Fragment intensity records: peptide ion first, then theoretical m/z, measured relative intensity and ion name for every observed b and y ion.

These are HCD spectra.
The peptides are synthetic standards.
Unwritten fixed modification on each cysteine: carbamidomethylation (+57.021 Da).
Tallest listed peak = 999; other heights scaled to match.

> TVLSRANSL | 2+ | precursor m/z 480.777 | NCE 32
132.102, 49 (y1)
201.123, 234 (b2)
219.134, 44 (y2)
314.207, 9 (b3)
380.719, 15 (y7^2)
557.341, 14 (b5)
560.315, 30 (y5)
647.347, 284 (y6)
742.421, 79 (b7)
760.431, 999 (y7)
829.453, 25 (b8)
859.500, 28 (y8)

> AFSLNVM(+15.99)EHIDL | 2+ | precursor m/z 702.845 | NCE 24
132.102, 45 (y1)
219.113, 775 (b2)
247.129, 175 (y2)
306.145, 608 (b3)
360.213, 36 (y3)
419.229, 91 (b4)
436.713, 5 (y7^2)
493.734, 80 (y8^2)
497.272, 151 (y4)
523.242, 39 (b9^2)
533.272, 118 (b5)
550.276, 138 (y9^2)
579.784, 64 (b10^2)
593.792, 505 (y10^2)
626.314, 194 (y5)
632.340, 122 (b6)
637.298, 254 (b11^2)
667.326, 182 (y11^2)
773.350, 679 (y6)
779.376, 36 (b7)
872.418, 409 (y7)
908.418, 18 (b8)
986.461, 999 (y8)
1045.477, 45 (b9)
1099.545, 321 (y9)
1158.561, 66 (b10)
1186.577, 944 (y10)
1273.588, 24 (b11)
1333.646, 7 (y11)

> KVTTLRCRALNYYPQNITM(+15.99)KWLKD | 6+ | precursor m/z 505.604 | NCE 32
134.045, 98 (y1)
262.140, 409 (y2)
272.179, 29 (b5^2)
375.224, 115 (y3)
418.720, 48 (y6^2)
438.587, 484 (b11^3)
469.244, 356 (y7^2)
492.942, 822 (b12^3)
508.295, 35 (b8^2)
525.786, 129 (y8^2)
547.296, 217 (b13^3)
561.303, 93 (y4)
579.647, 35 (b14^3)
582.808, 186 (y9^2)
657.377, 983 (b11^2)
689.398, 85 (y5)
695.363, 87 (y11^2)
738.909, 999 (b12^2)
820.440, 472 (b13^2)
932.996, 69 (b15^2)
937.481, 119 (y7)

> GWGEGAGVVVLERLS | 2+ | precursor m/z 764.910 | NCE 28
106.050, 6 (y1)
219.134, 28 (y2)
244.108, 637 (b2)
301.130, 240 (b3)
375.235, 209 (y3)
430.172, 175 (b4)
487.194, 45 (b5)
504.278, 281 (y4)
550.327, 18 (y11^2)
558.231, 199 (b6)
614.848, 27 (y12^2)
615.252, 58 (b7)
617.362, 555 (y5)
643.359, 88 (y13^2)
655.846, 65 (b13^2)
712.388, 49 (b14^2)
714.321, 182 (b8)
716.430, 644 (y6)
813.389, 127 (b9)
815.499, 999 (y7)
912.457, 87 (b10)
914.567, 201 (y8)
971.588, 890 (y9)
1025.542, 28 (b11)
1042.625, 204 (y10)
1099.647, 637 (y11)
1154.584, 17 (b12)
1228.690, 95 (y12)
1285.711, 381 (y13)
1310.685, 11 (b13)

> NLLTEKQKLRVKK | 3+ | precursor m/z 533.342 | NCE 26
147.113, 58 (y1)
228.134, 227 (b2)
275.208, 4 (y2)
322.234, 3 (y5^2)
341.218, 78 (b3)
374.276, 2 (y3)
386.282, 4 (y6^2)
442.266, 7 (b4)
450.311, 11 (y7^2)
514.359, 54 (y8^2)
530.377, 7 (y4)
578.880, 62 (y9^2)
629.404, 434 (y10^2)
643.461, 11 (y5)
662.409, 8 (b11^2)
685.946, 999 (y11^2)
726.456, 120 (b12^2)
742.488, 40 (y12^2)
771.556, 6 (y6)
899.615, 5 (y7)

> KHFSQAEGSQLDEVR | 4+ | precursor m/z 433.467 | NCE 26
175.119, 105 (y1)
259.632, 49 (y4^2)
266.161, 45 (b2)
274.187, 289 (y2)
316.174, 41 (y5^2)
324.823, 26 (b9^3)
350.182, 30 (b6^2)
403.230, 330 (y3)
413.230, 37 (b3)
414.704, 92 (b7^2)
443.214, 149 (b8^2)
486.730, 289 (b9^2)
518.257, 999 (y4)
550.760, 147 (b10^2)
607.302, 18 (b11^2)
628.320, 44 (b5)
631.341, 325 (y5)
699.357, 40 (b6)
828.400, 71 (b7)
885.421, 55 (b8)
972.453, 40 (b9)

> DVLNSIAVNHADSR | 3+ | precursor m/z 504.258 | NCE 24
175.119, 13 (y1)
215.103, 421 (b2)
262.151, 226 (y2)
293.141, 4 (y5^2)
328.187, 64 (b3)
350.162, 16 (y6^2)
377.178, 12 (y3)
399.696, 37 (y7^2)
435.215, 169 (y8^2)
442.230, 18 (b4)
448.215, 25 (y4)
491.757, 127 (y9^2)
529.262, 13 (b5)
535.273, 331 (y10^2)
585.274, 36 (y5)
592.294, 670 (y11^2)
648.836, 999 (y12^2)
699.317, 74 (y6)
798.385, 52 (y7)
869.422, 97 (y8)
982.506, 14 (y9)
1069.538, 12 (y10)

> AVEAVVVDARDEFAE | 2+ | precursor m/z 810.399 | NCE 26
148.060, 137 (y1)
171.113, 370 (b2)
219.098, 250 (y2)
300.155, 491 (b3)
366.166, 70 (y3)
371.193, 999 (b4)
470.261, 798 (b5)
505.785, 6 (b10^2)
563.299, 7 (b11^2)
569.329, 382 (b6)
625.307, 5 (y11^2)
627.820, 67 (b12^2)
668.398, 90 (b7)
701.354, 27 (b13^2)
725.346, 6 (y13^2)
736.873, 26 (b14^2)
766.337, 81 (y6)
783.425, 17 (b8)
837.374, 264 (y7)
854.462, 11 (b9)
952.401, 452 (y8)
1010.563, 47 (b10)
1051.469, 682 (y9)
1125.590, 19 (b11)
1150.537, 937 (y10)
1249.606, 240 (y11)
1254.632, 184 (b12)
1320.643, 130 (y12)
1401.701, 136 (b13)
1449.686, 53 (y13)
1472.738, 27 (b14)

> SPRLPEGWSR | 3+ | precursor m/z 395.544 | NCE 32
171.100, 22 (b3^2)
175.119, 380 (y1)
185.092, 34 (b2)
224.619, 17 (y3^2)
227.642, 72 (b4^2)
262.151, 388 (y2)
276.169, 69 (b5^2)
340.690, 10 (b6^2)
341.193, 409 (b3)
366.177, 36 (y6^2)
448.230, 219 (y3)
454.277, 782 (b4)
500.770, 139 (y8^2)
505.252, 999 (y4)
549.296, 312 (y9^2)
634.294, 239 (y5)
680.373, 84 (b6)
731.347, 71 (y6)
737.394, 74 (b7)
844.431, 24 (y7)

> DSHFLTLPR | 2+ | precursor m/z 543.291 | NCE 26
175.119, 22 (y1)
203.066, 9 (b2)
272.172, 137 (y2)
340.125, 484 (b3)
385.256, 109 (y3)
442.261, 999 (y7^2)
485.777, 305 (y8^2)
486.303, 444 (y4)
487.194, 289 (b4)
599.388, 688 (y5)
600.278, 137 (b5)
701.325, 55 (b6)
746.456, 847 (y6)
814.409, 33 (b7)
883.515, 37 (y7)

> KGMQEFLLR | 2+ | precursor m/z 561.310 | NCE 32
175.119, 278 (y1)
186.124, 82 (b2)
288.203, 68 (y2)
317.164, 56 (b3)
401.287, 64 (y3)
403.232, 9 (y6^2)
445.223, 16 (b4)
468.752, 24 (y7^2)
548.355, 223 (y4)
574.265, 39 (b5)
677.398, 260 (y5)
721.334, 31 (b6)
805.457, 268 (y6)
834.418, 72 (b7)
936.497, 253 (y7)
947.502, 62 (b8)
993.519, 999 (y8)

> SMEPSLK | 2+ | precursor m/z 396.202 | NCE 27
147.113, 115 (y1)
219.080, 436 (b2)
222.644, 17 (y4^2)
260.197, 122 (y2)
347.229, 160 (y3)
348.122, 54 (b3)
352.686, 43 (y6^2)
444.282, 999 (y4)
573.324, 774 (y5)
704.365, 158 (y6)